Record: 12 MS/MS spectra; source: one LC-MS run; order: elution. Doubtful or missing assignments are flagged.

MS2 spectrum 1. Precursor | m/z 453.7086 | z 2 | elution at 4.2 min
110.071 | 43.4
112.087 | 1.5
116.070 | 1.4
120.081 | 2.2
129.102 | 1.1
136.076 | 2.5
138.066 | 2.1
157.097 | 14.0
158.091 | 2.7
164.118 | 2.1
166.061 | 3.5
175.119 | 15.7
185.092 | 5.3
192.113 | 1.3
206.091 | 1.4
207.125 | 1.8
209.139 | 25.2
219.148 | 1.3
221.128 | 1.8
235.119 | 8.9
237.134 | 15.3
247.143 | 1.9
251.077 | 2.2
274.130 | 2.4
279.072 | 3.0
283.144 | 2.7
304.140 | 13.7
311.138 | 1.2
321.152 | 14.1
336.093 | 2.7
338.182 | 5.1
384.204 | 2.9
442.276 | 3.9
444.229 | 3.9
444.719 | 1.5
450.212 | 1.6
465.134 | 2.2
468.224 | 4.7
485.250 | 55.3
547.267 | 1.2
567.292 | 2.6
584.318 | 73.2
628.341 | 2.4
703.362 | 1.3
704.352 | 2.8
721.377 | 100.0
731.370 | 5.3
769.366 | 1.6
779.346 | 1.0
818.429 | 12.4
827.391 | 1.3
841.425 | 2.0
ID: none found

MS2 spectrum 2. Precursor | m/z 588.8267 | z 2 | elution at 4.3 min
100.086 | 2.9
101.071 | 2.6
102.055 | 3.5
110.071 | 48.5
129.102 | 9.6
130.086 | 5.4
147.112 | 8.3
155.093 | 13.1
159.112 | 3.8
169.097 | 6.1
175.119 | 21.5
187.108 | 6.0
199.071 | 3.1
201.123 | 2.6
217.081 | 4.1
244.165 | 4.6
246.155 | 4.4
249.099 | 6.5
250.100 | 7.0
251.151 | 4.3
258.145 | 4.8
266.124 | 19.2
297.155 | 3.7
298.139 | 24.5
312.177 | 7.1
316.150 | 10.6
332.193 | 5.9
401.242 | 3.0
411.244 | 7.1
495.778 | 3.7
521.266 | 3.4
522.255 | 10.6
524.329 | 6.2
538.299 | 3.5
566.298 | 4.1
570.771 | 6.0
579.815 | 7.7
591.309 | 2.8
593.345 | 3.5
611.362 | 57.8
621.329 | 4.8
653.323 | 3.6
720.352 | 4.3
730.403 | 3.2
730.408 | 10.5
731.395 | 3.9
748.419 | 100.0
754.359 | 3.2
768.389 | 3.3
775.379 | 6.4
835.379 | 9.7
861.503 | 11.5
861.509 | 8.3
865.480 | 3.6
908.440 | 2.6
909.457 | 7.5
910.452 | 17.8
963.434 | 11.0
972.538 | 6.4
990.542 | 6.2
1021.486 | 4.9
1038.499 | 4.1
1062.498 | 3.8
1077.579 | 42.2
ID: VSEIHSLVHR (prob. 99%)
Mods: none
Precursor mass error: -1.9 ppm
Order not fixed by the main ion series: none
Labelled peaks: [(102.055, "immonium E"), (110.071, "immonium H"), (159.112, "a_2"), (169.097, "b_2-H2O"), (175.119, "y_1"), (187.108, "b_2"), (199.071, "int(SE-H2O)"), (201.123, "int(SL)"), (217.081, "int(SE)"), (251.151, "int(IH)"), (298.139, "b_3-H2O"), (312.177, "y_2"), (316.150, "b_3"), (411.244, "y_3"), (495.778, "y_8++"), (524.329, "y_4"), (579.815, "p-H2O++"), (593.345, "y_5-H2O"), (611.362, "y_5"), (653.323, "b_6"), (730.408, "y_6-H2O"), (731.395, "y_6-NH3"), (748.419, "y_6"), (861.503, "y_7"), (865.480, "b_8"), (972.538, "y_8-H2O"), (990.542, "y_8"), (1077.579, "y_9")]

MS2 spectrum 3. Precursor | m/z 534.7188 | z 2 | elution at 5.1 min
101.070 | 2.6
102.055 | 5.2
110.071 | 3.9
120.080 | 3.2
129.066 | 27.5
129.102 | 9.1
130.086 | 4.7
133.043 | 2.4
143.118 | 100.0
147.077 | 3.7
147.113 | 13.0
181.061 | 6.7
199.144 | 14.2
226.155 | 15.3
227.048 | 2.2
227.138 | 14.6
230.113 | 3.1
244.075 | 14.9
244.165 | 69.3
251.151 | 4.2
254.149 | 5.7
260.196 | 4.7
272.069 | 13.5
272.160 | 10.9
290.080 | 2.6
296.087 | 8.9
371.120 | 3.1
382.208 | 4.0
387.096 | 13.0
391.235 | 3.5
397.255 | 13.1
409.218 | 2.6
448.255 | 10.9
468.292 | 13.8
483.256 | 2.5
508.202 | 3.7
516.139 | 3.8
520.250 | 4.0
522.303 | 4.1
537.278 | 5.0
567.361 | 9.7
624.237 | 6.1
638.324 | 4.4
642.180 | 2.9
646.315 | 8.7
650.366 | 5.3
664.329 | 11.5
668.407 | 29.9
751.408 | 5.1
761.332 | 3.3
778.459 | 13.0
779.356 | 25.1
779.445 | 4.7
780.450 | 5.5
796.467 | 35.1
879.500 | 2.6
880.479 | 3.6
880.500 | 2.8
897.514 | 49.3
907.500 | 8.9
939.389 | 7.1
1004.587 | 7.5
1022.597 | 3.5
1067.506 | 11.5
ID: EC(+57.02)DESGFPK (prob. 99%)
Mods: carbamidomethylation on C2
Precursor mass error: +0.1 ppm
Order not fixed by the main ion series: E4-S5
Labelled peaks: [(102.055, "a_1"), (120.080, "immonium F"), (129.102, "y_1-H2O"), (130.086, "y_1-NH3"), (133.043, "immonium C(cam)"), (147.113, "y_1"), (226.155, "y_2-H2O"), (227.138, "y_2-NH3"), (244.165, "y_2"), (272.069, "b_2-H2O"), (290.080, "b_2"), (387.096, "b_3-H2O"), (391.235, "y_3"), (448.255, "y_4"), (516.139, "b_4-H2O"), (646.315, "y_6-H2O"), (664.329, "y_6"), (779.356, "y_7"), (939.389, "y_8")]

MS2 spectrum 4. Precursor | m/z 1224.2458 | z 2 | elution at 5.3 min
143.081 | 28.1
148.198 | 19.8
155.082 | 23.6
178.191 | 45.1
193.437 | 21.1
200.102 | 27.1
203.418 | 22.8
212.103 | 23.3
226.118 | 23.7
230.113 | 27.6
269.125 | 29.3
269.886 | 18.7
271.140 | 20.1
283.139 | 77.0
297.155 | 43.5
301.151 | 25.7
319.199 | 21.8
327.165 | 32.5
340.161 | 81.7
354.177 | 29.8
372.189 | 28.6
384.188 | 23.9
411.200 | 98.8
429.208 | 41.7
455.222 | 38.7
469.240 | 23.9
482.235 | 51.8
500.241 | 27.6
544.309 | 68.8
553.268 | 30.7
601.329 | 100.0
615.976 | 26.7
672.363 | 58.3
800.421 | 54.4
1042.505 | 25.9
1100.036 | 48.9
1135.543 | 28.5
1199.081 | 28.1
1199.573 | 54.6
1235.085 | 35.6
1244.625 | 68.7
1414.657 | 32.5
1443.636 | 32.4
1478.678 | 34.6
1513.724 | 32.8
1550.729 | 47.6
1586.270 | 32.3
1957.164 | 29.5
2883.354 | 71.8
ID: no reliable match

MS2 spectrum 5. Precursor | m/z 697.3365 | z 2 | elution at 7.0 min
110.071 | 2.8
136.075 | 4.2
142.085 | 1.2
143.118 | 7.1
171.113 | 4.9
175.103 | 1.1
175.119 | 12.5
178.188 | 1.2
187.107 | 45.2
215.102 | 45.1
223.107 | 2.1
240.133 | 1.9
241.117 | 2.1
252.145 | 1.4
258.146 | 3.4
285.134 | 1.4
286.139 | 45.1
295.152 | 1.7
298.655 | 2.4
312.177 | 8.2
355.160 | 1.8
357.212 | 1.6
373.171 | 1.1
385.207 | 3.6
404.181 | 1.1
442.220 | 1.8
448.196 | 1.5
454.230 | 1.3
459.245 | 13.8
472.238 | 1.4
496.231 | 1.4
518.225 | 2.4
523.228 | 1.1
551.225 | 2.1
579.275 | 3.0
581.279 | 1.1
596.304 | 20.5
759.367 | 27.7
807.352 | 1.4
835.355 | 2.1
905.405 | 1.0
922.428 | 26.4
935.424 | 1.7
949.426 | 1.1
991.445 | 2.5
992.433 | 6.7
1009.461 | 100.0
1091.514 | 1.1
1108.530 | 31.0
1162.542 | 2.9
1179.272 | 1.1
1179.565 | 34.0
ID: DVAVSYYHFHR (prob. 99%)
Mods: none
Precursor mass error: +0.7 ppm
Order not fixed by the main ion series: D1-V2
Labelled peaks: [(110.071, "immonium H"), (136.075, "immonium Y"), (143.118, "int(VA-CO)"), (171.113, "int(VA)"), (175.119, "y_1"), (187.107, "a_2"), (215.102, "b_2"), (258.146, "a_3"), (285.134, "int(HF)"), (286.139, "b_3"), (295.152, "y_2-NH3"), (312.177, "y_2"), (357.212, "a_4"), (385.207, "b_4"), (442.220, "y_3-NH3"), (448.196, "int(YHF)"), (454.230, "b_5-H2O"), (459.245, "y_3"), (472.238, "b_5"), (496.231, "y_7-H2O++"), (551.225, "int(SYYH)"), (579.275, "y_4-NH3"), (581.279, "y_9-H2O++"), (596.304, "y_4"), (759.367, "y_5"), (905.405, "y_6-NH3"), (922.428, "y_6"), (935.424, "b_8"), (991.445, "y_7-H2O"), (992.433, "y_7-NH3"), (1009.461, "y_7"), (1108.530, "y_8"), (1162.542, "y_9-NH3"), (1179.565, "y_9")]

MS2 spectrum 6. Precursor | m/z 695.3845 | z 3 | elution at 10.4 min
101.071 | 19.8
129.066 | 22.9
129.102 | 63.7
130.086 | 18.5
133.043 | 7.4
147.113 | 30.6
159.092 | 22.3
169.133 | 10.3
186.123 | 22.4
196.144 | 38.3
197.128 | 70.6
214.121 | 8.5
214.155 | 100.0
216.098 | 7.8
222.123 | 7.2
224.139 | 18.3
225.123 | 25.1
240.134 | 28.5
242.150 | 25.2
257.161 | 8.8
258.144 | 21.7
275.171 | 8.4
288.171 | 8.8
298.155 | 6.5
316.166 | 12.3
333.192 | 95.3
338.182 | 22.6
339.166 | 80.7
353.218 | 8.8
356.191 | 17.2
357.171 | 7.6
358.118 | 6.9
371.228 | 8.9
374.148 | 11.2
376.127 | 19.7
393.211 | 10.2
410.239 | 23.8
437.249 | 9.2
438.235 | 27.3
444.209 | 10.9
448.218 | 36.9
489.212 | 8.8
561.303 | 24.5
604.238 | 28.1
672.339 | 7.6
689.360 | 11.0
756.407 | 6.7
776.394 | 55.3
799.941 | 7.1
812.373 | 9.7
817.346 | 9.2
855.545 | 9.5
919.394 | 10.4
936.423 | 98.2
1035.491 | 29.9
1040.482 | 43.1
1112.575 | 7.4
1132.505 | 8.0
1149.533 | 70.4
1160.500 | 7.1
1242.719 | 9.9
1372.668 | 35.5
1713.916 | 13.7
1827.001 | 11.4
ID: EKLDGGIEPYRLPEVIQK (prob. 90%)
Mods: none
Precursor mass error: +0.2 ppm
Order not fixed by the main ion series: E1-K2, G5-E8, P9-I16
Labelled peaks: [(101.071, "immonium Q"), (129.102, "y_1-H2O"), (130.086, "y_1-NH3"), (147.113, "y_1"), (240.134, "b_2-H2O"), (257.161, "y_2-H2O"), (258.144, "b_2"), (275.171, "y_2"), (353.218, "b_3-H2O"), (371.228, "b_3"), (799.941, "y_14++"), (1242.719, "y_10"), (1713.916, "y_15"), (1827.001, "y_16")]

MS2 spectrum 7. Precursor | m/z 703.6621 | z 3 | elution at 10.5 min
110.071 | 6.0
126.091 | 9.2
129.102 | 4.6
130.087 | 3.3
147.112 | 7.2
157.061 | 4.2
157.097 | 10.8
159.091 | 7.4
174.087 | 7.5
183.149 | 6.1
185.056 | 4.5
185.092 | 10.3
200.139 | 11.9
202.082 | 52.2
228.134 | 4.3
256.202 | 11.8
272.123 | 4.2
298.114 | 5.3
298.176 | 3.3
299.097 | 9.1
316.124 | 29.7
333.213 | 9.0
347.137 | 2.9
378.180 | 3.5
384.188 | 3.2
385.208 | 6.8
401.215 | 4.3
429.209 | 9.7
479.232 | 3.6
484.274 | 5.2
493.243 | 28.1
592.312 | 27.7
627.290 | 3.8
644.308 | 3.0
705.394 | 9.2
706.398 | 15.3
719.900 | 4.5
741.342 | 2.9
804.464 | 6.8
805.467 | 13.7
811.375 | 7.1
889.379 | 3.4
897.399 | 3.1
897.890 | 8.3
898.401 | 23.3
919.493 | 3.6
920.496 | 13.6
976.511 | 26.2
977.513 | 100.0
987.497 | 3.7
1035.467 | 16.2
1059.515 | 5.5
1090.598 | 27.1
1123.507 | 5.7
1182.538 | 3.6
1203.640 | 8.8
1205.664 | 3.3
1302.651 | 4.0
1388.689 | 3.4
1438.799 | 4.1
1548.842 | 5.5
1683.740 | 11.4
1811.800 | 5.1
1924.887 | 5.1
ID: SPIQSDLDAFHSGFQTC(+57.02)AK (prob. 99%)
Mods: carbamidomethylation on C17
Precursor mass error: +0.6 ppm
Order not fixed by the main ion series: S1-P2, S5-D6, L7-D8, G13-Q15, C17-A18
Labelled peaks: [(110.071, "immonium H"), (129.102, "y_1-H2O"), (130.087, "y_1-NH3"), (147.112, "y_1"), (157.097, "a_2"), (185.092, "b_2"), (200.139, "y_2-H2O"), (298.176, "b_3"), (378.180, "y_3"), (479.232, "y_4"), (627.290, "y_11++"), (741.342, "y_13++"), (811.375, "y_7"), (897.399, "y_16-H2O++"), (897.890, "y_16-NH3++"), (898.401, "y_8"), (1035.467, "y_9"), (1182.538, "y_10"), (1683.740, "y_15"), (1811.800, "y_16"), (1924.887, "y_17")]

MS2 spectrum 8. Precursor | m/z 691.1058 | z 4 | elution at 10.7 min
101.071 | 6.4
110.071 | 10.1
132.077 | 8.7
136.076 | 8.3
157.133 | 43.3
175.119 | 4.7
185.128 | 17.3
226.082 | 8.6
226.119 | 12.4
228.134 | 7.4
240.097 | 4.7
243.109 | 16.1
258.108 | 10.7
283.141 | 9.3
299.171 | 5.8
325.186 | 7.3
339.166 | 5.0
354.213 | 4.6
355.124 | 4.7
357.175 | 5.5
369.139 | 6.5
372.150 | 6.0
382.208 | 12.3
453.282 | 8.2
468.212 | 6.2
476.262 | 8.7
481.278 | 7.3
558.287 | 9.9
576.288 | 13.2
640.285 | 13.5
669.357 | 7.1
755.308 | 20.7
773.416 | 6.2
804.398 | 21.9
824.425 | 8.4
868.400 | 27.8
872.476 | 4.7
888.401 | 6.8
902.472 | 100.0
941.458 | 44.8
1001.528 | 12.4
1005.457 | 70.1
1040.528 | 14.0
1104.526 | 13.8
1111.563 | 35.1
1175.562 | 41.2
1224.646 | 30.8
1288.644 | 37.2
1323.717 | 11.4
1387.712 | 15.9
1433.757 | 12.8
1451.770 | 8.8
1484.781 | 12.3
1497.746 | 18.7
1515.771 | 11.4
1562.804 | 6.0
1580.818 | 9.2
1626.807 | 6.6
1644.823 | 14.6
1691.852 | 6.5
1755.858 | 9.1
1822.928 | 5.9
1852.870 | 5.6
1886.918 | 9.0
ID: GDELSKEELLYFSQLHVSKPANEK (prob. 80%)
Labelled peaks: [(101.071, "immonium Q"), (110.071, "immonium H"), (136.076, "immonium Y"), (558.287, "y_5"), (669.357, "y_12++"), (773.416, "y_7"), (824.425, "y_14++"), (872.476, "y_8"), (888.401, "b_8"), (1484.781, "y_13")]

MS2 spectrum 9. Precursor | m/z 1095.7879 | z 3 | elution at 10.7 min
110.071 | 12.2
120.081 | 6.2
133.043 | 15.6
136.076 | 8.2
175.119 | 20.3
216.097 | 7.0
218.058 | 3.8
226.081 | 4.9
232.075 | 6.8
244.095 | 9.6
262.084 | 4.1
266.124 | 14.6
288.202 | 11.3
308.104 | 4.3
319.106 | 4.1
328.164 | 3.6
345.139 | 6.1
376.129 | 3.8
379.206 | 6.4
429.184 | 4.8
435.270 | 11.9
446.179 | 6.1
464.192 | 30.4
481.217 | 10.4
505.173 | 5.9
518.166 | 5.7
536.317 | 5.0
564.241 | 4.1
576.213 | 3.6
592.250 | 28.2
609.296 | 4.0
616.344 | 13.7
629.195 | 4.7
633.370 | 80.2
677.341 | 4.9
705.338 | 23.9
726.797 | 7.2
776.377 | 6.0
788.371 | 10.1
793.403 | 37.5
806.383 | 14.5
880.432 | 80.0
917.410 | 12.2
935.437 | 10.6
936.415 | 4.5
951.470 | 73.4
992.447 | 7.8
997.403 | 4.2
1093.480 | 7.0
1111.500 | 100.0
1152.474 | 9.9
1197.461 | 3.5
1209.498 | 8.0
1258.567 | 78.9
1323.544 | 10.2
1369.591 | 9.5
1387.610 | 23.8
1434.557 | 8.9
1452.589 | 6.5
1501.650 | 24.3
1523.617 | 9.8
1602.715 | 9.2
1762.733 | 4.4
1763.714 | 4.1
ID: YYHQLTEGC(+57.02)GNEAC(+57.02)TNEFC(+57.02)ASC(+57.02)PTFLR (prob. 99%)
Mods: carbamidomethylation on C9, carbamidomethylation on C14, carbamidomethylation on C19 and carbamidomethylation on C22
Precursor mass error: -0.0 ppm
Order not fixed by the main ion series: Y1-H3, E7-G8
Labelled peaks: [(110.071, "immonium H"), (120.081, "immonium F"), (133.043, "immonium C(cam)"), (136.076, "immonium Y"), (175.119, "y_1"), (216.097, "int(TN)"), (218.058, "int(GC(+57.02))"), (226.081, "int(NE-H2O)"), (232.075, "int(AC(+57.02))"), (244.095, "int(NE)"), (262.084, "int(C(+57.02)T)"), (266.124, "int(HQ)"), (288.202, "y_2"), (308.104, "int(FC(+57.02))"), (319.106, "int(C(+57.02)AS)"), (345.139, "int(TNE)"), (376.129, "int(C(+57.02)TN)"), (379.206, "int(HQL)"), (429.184, "int(YHQ)"), (435.270, "y_3"), (446.179, "b_3-H2O"), (464.192, "b_3"), (505.173, "int(C(+57.02)TNE)"), (536.317, "y_4"), (592.250, "b_4"), (616.344, "y_5-NH3"), (633.370, "y_5"), (677.341, "a_5"), (705.338, "b_5"), (726.797, "b_12++"), (776.377, "y_6-NH3"), (788.371, "b_6-H2O"), (793.403, "y_6"), (806.383, "b_6"), (880.432, "y_7"), (917.410, "b_7-H2O"), (951.470, "y_8"), (992.447, "b_8"), (1093.480, "y_9-H2O"), (1111.500, "y_9"), (1152.474, "b_9"), (1209.498, "b_10"), (1258.567, "y_10"), (1323.544, "b_11"), (1369.591, "y_11-H2O"), (1387.610, "y_11"), (1452.589, "b_12"), (1501.650, "y_12"), (1523.617, "b_13"), (1602.715, "y_13"), (1762.733, "y_14")]

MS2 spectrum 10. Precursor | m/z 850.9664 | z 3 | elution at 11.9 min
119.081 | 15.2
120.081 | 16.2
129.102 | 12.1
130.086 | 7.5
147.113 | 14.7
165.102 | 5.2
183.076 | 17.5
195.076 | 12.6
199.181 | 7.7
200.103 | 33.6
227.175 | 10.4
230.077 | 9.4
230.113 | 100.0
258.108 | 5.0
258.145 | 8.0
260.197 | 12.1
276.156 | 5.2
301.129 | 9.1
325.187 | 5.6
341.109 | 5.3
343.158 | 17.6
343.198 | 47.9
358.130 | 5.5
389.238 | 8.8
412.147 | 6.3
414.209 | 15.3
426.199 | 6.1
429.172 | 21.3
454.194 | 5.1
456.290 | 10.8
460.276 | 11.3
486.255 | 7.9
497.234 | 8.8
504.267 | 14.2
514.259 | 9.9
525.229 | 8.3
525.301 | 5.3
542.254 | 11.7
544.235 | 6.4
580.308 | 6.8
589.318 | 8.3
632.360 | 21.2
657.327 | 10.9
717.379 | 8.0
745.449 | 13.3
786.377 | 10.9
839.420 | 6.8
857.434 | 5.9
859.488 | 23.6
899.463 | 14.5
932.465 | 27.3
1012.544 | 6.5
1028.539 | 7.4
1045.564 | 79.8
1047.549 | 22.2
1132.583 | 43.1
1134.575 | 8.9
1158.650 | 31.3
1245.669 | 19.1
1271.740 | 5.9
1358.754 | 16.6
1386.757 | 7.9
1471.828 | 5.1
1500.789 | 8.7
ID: no peptide assigned

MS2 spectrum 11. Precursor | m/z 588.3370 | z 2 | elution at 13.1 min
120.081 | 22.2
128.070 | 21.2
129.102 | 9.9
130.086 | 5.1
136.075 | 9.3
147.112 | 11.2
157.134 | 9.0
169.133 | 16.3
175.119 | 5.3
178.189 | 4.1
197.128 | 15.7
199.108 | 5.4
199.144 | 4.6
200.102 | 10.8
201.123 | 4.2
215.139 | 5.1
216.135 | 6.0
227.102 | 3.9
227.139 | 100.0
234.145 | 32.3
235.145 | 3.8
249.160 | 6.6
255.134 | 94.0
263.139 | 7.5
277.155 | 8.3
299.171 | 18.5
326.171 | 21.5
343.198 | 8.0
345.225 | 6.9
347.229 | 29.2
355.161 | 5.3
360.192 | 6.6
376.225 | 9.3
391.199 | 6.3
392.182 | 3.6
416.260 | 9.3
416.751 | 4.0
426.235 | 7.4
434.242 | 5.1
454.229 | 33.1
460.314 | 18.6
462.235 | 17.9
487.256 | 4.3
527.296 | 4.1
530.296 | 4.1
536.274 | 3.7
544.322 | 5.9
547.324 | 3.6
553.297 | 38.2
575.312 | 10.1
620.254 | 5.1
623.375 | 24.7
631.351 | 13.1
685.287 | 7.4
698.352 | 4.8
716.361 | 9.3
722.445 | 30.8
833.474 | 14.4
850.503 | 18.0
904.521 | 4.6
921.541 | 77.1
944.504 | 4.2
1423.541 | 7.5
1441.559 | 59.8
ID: unknown

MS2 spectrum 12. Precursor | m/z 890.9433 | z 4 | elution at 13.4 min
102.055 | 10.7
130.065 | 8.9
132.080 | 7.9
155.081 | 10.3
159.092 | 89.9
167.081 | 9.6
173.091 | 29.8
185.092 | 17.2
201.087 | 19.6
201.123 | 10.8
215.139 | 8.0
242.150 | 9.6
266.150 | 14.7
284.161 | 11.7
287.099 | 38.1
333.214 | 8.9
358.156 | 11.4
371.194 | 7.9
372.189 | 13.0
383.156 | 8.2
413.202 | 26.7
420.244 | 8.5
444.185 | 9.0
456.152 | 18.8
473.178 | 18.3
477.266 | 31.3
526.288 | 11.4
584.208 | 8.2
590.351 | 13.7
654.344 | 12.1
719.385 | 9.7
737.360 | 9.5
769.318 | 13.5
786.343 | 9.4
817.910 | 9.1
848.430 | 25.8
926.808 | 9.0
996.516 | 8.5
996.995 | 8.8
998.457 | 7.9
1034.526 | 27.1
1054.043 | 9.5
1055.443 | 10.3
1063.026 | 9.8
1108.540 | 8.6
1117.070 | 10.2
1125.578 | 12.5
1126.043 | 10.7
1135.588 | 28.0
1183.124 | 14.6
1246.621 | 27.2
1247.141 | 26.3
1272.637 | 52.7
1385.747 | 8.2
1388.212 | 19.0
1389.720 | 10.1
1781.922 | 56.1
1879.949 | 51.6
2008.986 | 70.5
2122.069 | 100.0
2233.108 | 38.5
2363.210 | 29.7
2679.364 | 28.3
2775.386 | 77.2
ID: AEWGNDLPSVELQLETQQHIHTSVEELGSSVK (prob. 99%)
Mods: none
Precursor mass error: +0.3 ppm
Order not fixed by the main ion series: A1-E2, W3-G4, N5-L7, P8-V10, T16-H19, S23-V24, S30-K32
Labelled peaks: [(102.055, "immonium E"), (159.092, "immonium W"), (167.081, "int(PS-H2O)"), (173.091, "a_2"), (185.092, "int(PS)"), (201.087, "b_2"), (242.150, "int(LQ)"), (266.150, "int(PSV-H2O)"), (284.161, "int(PSV)"), (287.099, "int(GND)"), (333.214, "y_3"), (371.194, "int(ELQ)"), (413.202, "int(DLPS)"), (420.244, "y_4"), (444.185, "b_4"), (473.178, "int(WGND)"), (477.266, "y_5"), (526.288, "int(PSVEL)"), (590.351, "y_6"), (654.344, "int(PSVELQ)"), (719.385, "y_7"), (769.318, "b_7-NH3"), (786.343, "b_7"), (848.430, "y_8"), (1034.526, "y_10"), (1117.070, "y_20-NH3++"), (1125.578, "y_20++"), (1135.588, "y_11"), (1246.621, "y_22++"), (1272.637, "y_12"), (1385.747, "y_13"), (1388.212, "y_25++"), (1879.949, "y_17"), (2008.986, "y_18"), (2122.069, "y_19"), (2233.108, "y_20-NH3"), (2363.210, "y_21"), (2775.386, "y_25")]

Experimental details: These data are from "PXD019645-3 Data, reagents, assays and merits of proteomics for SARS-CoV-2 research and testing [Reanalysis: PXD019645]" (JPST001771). Protease used: trypsin. Mass spectrometer: Orbitrap Fusion Lumos.